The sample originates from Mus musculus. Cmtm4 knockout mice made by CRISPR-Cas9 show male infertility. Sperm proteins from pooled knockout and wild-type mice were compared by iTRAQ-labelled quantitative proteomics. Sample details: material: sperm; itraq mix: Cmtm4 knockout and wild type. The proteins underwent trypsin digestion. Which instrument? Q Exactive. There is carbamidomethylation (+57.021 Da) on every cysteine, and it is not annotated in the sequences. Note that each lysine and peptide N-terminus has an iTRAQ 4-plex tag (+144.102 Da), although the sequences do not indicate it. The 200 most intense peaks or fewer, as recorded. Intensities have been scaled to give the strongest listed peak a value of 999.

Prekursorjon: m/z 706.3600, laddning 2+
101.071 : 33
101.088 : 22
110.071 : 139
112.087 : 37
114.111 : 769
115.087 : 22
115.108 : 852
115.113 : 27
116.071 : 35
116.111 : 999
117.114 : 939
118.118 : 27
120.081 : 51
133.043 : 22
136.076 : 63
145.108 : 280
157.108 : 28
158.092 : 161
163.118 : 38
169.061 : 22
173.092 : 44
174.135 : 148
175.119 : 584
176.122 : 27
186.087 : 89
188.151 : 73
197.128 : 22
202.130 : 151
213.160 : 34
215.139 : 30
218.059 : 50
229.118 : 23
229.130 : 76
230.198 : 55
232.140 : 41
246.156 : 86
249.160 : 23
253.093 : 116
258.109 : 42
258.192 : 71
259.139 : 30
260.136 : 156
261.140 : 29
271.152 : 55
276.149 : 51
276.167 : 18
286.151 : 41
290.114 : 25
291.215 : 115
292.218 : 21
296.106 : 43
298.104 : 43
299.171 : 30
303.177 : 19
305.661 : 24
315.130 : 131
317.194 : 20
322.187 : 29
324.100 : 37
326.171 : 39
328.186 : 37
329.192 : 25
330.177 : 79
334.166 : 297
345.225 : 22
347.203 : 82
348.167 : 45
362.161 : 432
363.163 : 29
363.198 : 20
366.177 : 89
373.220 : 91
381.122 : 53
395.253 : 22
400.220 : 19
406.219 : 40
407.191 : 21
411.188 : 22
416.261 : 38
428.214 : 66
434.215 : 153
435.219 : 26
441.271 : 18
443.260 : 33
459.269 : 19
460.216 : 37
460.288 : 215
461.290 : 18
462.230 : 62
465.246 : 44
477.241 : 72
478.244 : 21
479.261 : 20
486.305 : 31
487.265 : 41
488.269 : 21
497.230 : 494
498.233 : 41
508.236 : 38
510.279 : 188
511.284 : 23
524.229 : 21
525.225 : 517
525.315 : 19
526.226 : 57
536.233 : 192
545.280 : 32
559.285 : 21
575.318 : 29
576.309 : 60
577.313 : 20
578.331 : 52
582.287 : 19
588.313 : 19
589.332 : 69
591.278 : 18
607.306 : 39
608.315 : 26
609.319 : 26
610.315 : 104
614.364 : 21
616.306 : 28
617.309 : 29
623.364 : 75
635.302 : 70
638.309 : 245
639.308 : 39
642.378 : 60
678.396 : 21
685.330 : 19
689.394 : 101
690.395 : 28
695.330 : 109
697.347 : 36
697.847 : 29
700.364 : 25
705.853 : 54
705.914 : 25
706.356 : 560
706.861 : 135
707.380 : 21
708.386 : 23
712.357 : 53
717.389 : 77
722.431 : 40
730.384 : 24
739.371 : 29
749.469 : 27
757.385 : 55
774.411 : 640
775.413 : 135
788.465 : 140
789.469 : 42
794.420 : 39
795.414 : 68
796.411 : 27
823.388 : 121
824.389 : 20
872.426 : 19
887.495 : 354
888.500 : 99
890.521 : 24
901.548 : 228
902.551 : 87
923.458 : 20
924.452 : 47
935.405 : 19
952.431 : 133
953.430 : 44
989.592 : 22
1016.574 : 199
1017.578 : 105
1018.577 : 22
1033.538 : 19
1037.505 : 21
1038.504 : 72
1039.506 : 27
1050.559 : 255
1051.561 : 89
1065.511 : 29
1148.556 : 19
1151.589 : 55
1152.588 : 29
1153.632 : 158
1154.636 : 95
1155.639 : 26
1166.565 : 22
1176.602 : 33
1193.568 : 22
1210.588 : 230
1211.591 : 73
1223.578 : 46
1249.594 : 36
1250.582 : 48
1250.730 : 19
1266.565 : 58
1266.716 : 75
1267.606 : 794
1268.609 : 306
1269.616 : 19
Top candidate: GCYIGQELTAR
Match confidence: 99%
Mods: only the fixed ones; Elemental formula: C57[13C]3H98N17[15N]O19S; Theoretical neutral mass: 1410.7047 Da; Intensity explained: 62%; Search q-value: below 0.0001; From protein: Iron-sulfur cluster assembly factor IBA57, mitochondrial (Iba57, Q8CAK1); Protein positions: 259-269; Taxon: Mus musculus; Measured neutral mass: 1410.705 Da; Order not fixed by the main ion series: none
Peak annotations:
Q immonium: 101.07
R-NH3 immonium: 112.09
reporter: 114.11
reporter: 115.11
reporter: 115.11
reporter: 116.11
reporter: 117.11
reporter 13C: 118.12
C(cam) immonium: 133.04
Y immonium: 136.08
whole tag: 145.11
y1-H2O: 157.11
y1-NH3: 158.09
internal TA: 173.09
a1: 174.14
y1: 175.12
y1 13C: 176.12
internal GQ: 186.09
internal LT-H2O: 197.13
b1: 202.13
internal LT: 215.14
y2-NH3: 229.13
y2: 246.16
internal QE: 258.11
internal CY-CO: 296.11
internal IGQ: 299.17
internal GQE: 315.13
internal CY: 324.10
y3-H2O: 329.19
y3-NH3: 330.18
a2: 334.17
y3: 347.20
b2: 362.16
b2 13C: 363.16
internal IGQE: 428.21
y4-NH3: 443.26
y4: 460.29
y4 13C: 461.29
a3: 497.23
a3 13C: 498.23
b3: 525.23
b3 13C: 526.23
y5: 589.33
a4: 610.32
b4: 638.31
b4 13C: 639.31
b5: 695.33
y6-NH3: 700.36
prec++: 706.36
prec++ 13C: 706.86
y6: 717.39
y7-NH3: 757.39
y7: 774.41
y7 13C: 775.41
b6: 823.39
b6 13C: 824.39
y8: 887.50
y8 13C: 888.50
b7-NH3: 935.41
b7: 952.43
b7 13C: 953.43
y9-NH3: 1033.54
y9: 1050.56
y9 13C: 1051.56
b8: 1065.51
b9-H2O: 1148.56
b9: 1166.57
y10-NH3: 1193.57
y10: 1210.59
y10 13C: 1211.59